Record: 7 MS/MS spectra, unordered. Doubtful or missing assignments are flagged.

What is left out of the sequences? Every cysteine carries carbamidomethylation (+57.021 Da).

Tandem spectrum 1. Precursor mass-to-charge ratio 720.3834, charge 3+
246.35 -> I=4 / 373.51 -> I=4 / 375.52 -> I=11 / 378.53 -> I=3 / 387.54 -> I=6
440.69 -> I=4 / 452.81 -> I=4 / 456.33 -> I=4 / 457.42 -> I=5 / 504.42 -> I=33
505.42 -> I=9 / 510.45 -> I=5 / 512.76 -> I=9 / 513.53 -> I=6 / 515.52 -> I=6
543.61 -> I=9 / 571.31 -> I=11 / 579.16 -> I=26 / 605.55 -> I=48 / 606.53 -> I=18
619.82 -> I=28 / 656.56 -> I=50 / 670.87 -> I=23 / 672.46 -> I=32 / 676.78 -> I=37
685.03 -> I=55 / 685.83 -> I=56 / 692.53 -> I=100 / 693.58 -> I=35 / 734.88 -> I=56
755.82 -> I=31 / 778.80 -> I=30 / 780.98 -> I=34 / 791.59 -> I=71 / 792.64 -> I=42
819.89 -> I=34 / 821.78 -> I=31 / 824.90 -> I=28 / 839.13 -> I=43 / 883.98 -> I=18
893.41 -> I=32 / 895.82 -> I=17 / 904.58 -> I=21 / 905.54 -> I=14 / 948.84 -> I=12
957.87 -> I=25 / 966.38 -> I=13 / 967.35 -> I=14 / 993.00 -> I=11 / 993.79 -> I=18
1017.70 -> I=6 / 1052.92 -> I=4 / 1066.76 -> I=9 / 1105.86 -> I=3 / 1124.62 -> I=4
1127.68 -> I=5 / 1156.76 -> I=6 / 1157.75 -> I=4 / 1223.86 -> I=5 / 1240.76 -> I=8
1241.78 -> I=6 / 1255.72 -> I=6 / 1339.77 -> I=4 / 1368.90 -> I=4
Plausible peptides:
1) VKSWLANEVEVLVSTEEAR: 95%
Elemental formula: C95H155N25O32
Precursor mass error: +0.6 ppm
Backbone bonds with an ion: 9 of 18
Measured neutral mass: 2158.128 Da
Annotation: y2 = 246.35; y3 = 375.52; y4 = 504.42; y4+i = 505.42; b10(2+) = 579.16; y5 = 605.55; y5+i = 606.53; b12(2+) = 685.03; y6 = 692.53; y6+i = 693.58; b13(2+) = 734.88; y7 = 791.59; y7+i = 792.64; b16(2+) = 893.41; y8 = 904.58; y8+i = 905.54; b17-H2O(2+) = 948.84; b17(2+) or y17-H2O(2+) = 957.87; b18(2+) = 993.00; b10 = 1156.76; b10+i = 1157.75; b11 = 1255.72; b12 = 1368.90

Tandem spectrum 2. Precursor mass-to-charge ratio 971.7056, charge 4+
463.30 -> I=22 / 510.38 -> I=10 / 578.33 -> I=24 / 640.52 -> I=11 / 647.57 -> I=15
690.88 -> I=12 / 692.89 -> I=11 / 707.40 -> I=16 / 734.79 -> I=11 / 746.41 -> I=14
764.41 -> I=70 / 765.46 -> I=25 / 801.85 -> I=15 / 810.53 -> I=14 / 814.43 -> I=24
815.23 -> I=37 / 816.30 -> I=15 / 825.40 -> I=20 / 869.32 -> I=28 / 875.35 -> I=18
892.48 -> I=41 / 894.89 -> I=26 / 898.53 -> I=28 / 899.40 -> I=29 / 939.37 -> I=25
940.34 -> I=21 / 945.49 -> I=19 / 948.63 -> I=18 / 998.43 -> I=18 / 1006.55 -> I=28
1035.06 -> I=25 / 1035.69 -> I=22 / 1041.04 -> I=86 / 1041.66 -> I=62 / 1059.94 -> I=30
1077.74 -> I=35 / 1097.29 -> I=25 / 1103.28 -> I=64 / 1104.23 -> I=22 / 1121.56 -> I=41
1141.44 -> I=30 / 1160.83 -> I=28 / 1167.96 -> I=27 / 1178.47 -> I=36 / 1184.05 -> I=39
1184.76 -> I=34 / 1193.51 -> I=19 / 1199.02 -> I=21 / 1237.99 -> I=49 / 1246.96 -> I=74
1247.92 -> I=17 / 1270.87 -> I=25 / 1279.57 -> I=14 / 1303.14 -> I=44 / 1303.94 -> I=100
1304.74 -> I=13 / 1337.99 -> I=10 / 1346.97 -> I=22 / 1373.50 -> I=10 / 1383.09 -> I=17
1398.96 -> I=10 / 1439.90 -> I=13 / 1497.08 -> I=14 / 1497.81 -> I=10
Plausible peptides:
1) GTDPVSTGTPATRGDVLLEHESLSAISADNQGEDGACR: 90%
Elemental formula: C157H255N49O64S
Precursor mass error: +0.2 ppm
Backbone bonds with an ion: 12 of 37
Source protein: Marker of proliferation Ki-67 (MKI67, A0A8V0XI12)
Taxon: Gallus gallus
Measured neutral mass: 3882.793 Da
Annotation: y4 = 463.30; y5 = 578.33; y12(2+) or b7-H2O = 640.52; y6 = 707.40; y7-H2O = 746.41; y7 = 764.41; y7+i = 765.46; y8 = 892.48; b27(3+) = 898.53; b30(3+) = 998.43; y9 = 1006.55; b31(3+) = 1041.04; b33(3+) = 1103.28; y10 = 1121.56; b23(2+) = 1167.96; b36(3+) = 1184.05; b25(2+) = 1246.96; y12 = 1279.57; b26(2+) = 1303.14; b27-H2O(2+) = 1337.99; b27(2+) = 1346.97; b28-H2O(2+) = 1373.50; b29(2+) = 1439.90; b30(2+) = 1497.08

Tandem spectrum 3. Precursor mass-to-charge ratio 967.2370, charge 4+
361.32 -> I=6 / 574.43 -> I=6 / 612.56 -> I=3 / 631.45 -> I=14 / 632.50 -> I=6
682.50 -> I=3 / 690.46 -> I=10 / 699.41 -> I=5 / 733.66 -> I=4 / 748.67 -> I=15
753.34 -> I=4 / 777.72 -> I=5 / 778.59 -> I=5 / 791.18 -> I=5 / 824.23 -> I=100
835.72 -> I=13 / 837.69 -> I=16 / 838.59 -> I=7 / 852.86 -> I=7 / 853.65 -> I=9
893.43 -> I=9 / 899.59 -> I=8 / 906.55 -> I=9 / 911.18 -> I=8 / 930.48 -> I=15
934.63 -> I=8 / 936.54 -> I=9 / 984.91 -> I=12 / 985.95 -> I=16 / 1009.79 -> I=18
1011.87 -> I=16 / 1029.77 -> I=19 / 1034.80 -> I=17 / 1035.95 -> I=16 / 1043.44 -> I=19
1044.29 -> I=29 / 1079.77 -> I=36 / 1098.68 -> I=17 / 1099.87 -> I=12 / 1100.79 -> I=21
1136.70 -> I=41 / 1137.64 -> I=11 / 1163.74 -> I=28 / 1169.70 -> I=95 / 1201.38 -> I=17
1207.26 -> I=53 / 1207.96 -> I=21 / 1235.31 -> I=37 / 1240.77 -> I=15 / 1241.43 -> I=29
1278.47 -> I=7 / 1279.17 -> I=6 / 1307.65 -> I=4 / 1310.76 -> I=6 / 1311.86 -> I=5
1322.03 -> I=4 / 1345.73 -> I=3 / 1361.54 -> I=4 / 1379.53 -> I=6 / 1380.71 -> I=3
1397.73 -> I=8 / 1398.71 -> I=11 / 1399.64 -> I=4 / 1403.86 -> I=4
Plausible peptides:
1) IIPDKGQTSDFHVYNIASVLGNVSSSGEDGFGNVLTK: 90%
Elemental formula: C170H265N45O58
Precursor mass error: +0.5 ppm
Backbone bonds with an ion: 14 of 36
Source protein: Shugoshin 1 (SGO1, A0A8V0XA15)
Taxon: Gallus gallus
Measured neutral mass: 3864.919 Da
Annotation: y3 = 361.32; y5 = 574.43; y12(2+) = 612.56; y6 = 631.45; y6+i = 632.50; y14(2+) = 699.41; y7 = 778.59; b23(3+) = 824.23; y8 = 835.72; b8 = 853.65; b26(3+) = 911.18; b19-H2O(2+) = 1034.80; b19(2+) = 1043.44; y10 = 1079.77; b32(3+) = 1098.68; y11 = 1136.70; y11+i = 1137.64; b34(3+) = 1169.70; b35(3+) = 1207.26; b23(2+) = 1235.31; b36(3+) = 1240.77; y13 = 1310.76; y13+i = 1311.86; y14 = 1397.73

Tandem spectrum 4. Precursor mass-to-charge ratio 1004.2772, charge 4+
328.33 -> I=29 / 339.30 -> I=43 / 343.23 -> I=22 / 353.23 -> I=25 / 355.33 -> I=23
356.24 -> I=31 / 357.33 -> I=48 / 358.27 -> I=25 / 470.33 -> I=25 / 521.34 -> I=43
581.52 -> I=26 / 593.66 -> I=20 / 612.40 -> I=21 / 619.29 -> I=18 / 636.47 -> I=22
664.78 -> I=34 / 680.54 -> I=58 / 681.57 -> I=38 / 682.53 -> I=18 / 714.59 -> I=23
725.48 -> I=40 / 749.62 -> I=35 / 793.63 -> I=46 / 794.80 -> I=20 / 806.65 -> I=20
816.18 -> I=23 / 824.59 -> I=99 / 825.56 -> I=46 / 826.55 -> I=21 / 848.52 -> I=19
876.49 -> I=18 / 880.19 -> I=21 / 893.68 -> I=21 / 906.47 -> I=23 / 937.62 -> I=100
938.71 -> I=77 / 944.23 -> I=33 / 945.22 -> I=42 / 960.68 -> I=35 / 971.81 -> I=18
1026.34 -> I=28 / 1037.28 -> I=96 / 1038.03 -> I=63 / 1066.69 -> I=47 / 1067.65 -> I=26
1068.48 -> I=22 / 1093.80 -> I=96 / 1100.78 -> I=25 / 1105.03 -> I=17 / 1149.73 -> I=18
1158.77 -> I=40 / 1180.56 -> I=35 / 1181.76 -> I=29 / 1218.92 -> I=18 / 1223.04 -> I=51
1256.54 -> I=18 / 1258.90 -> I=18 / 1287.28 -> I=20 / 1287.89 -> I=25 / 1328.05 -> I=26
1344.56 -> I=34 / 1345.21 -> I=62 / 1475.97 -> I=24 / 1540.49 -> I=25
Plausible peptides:
1) GSPLKELVIENFDEEQIWQQLELQNNAVLDVFKK: 99%
Elemental formula: C182H285N45O57
Precursor mass error: +0.3 ppm
Backbone bonds with an ion: 16 of 33
Source protein: U3 small nucleolar ribonucleoprotein protein MPP10 (MPHOSPH10, A0A8V0ZUM7)
Taxon: Gallus gallus
Measured neutral mass: 4013.080 Da
Annotation: b4 = 355.33; y4 = 521.34; b6 = 612.40; y5 = 636.47; b7 = 725.48; y6 = 749.62; y14(2+) = 816.18; b8 = 824.59; b8+i = 825.56; y7 = 848.52; y15(2+) = 880.19; b9 = 937.62; b9+i = 938.71; y16(2+) = 944.23; b17(2+) = 971.81; y17(2+) = 1037.28; b10 = 1066.69; b10+i = 1067.65; y18(2+) = 1093.80; y22(2+) = 1344.56

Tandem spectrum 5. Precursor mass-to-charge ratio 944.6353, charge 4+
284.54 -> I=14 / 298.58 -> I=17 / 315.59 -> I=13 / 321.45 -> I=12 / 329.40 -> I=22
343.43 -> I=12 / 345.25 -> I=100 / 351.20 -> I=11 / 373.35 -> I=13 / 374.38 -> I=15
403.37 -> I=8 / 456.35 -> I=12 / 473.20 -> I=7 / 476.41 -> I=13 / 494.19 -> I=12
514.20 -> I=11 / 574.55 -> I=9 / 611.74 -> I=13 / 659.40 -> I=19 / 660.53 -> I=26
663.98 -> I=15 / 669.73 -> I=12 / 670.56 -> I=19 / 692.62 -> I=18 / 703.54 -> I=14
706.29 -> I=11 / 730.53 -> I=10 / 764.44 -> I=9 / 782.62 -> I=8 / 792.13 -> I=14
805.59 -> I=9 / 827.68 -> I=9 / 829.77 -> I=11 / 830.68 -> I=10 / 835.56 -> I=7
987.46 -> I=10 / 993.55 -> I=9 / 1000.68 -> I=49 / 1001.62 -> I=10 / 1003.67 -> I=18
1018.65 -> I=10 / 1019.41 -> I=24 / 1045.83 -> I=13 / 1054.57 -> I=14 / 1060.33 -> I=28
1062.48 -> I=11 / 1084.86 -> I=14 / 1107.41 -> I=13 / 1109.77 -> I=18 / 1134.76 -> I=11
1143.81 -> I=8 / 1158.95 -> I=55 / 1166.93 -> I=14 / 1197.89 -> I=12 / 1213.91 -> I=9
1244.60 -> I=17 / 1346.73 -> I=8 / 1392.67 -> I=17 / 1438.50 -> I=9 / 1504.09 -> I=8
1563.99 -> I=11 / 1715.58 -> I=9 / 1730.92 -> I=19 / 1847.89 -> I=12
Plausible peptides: unknown
Measured neutral mass: 3774.512 Da

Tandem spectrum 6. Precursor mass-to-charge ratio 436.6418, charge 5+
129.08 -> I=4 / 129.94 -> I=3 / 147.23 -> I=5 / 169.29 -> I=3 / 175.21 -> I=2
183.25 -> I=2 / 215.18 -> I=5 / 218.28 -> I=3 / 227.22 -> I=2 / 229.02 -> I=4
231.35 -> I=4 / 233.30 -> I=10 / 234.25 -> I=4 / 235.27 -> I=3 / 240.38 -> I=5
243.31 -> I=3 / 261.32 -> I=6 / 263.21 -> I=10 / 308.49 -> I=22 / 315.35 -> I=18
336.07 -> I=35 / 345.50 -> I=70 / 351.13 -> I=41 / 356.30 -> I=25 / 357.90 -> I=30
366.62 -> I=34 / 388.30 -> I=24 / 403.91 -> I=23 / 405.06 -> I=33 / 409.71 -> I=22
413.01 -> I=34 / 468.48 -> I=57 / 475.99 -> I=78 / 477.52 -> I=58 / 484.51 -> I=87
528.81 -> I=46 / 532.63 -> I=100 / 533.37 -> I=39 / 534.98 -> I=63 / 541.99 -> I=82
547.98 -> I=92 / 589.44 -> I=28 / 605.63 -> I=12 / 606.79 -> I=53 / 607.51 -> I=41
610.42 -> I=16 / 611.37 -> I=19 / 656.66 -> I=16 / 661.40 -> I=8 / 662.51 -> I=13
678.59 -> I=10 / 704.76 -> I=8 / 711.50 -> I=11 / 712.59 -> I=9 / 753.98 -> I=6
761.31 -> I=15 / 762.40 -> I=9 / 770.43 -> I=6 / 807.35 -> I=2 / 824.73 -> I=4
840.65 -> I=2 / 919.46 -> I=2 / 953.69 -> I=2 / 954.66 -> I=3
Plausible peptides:
1) KGQGLKHFAMQELSVHLQK: 99%
Elemental formula: C97H159N29O26S
Precursor mass error: -0.3 ppm
Backbone bonds with an ion: 7 of 18
Source protein: Marker of proliferation Ki-67 (MKI67, A0A8V0XI12)
Taxon: Gallus gallus
Measured neutral mass: 2178.173 Da
Annotation: y1-H2O = 129.08; y1 = 147.23; y4(2+) = 263.21; y6(2+) = 356.30; y3 = 388.30; y10(3+) = 405.06; b11(3+) = 409.71; y7(2+) = 413.01; y8(2+) or y12(3+) = 477.52; b9(2+) = 484.51; y10(2+) = 606.79; b12(2+) or b18(3+) = 678.59; y6 = 711.50; y8 = 953.69

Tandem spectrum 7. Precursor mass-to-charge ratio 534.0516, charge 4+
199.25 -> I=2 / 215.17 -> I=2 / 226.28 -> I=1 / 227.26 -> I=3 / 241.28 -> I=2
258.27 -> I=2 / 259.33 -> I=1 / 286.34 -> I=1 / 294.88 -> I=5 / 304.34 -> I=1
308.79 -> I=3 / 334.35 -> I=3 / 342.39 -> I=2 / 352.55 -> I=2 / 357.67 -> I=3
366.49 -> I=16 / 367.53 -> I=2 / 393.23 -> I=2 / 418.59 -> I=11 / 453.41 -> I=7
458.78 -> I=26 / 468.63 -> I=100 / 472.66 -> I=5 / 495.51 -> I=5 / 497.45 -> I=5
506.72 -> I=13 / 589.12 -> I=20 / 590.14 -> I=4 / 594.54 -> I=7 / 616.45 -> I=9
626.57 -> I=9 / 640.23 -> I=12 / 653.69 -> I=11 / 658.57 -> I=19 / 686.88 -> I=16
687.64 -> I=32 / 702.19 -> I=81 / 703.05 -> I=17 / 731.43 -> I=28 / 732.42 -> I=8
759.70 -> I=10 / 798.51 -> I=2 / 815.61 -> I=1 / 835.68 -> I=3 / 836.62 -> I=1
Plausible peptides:
1) M[Oxidation]RVNVDPEDLIPKLPKPR: 90%
Elemental formula: C94H161N27O27S
Precursor mass error: -0.1 ppm
Backbone bonds with an ion: 6 of 17
Source protein: Ribosome biogenesis protein BOP1 (BOP1, A0A8V0XXH1)
Taxon: Gallus gallus
Measured neutral mass: 2132.177 Da
Annotation: b5(2+) = 308.79; b6(2+) = 366.49; y10(3+) = 393.23; y7(2+) = 418.59; y12(3+) = 468.63; y4 = 497.45; y10(2+) = 589.12; b5 = 616.45; y11(2+) = 653.69; y12(2+) = 702.19; b6 = 731.43; b6+i = 732.42; y13(2+) = 759.70; y7 = 835.68; y7+i = 836.62

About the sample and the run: The sample material stems from Gallus gallus. The peptides come from proteins digested with trypsin. Acquisition was done on LTQ Orbitrap Velos. Low-resolution MS/MS; allow 0.5 m/z on fragment masses.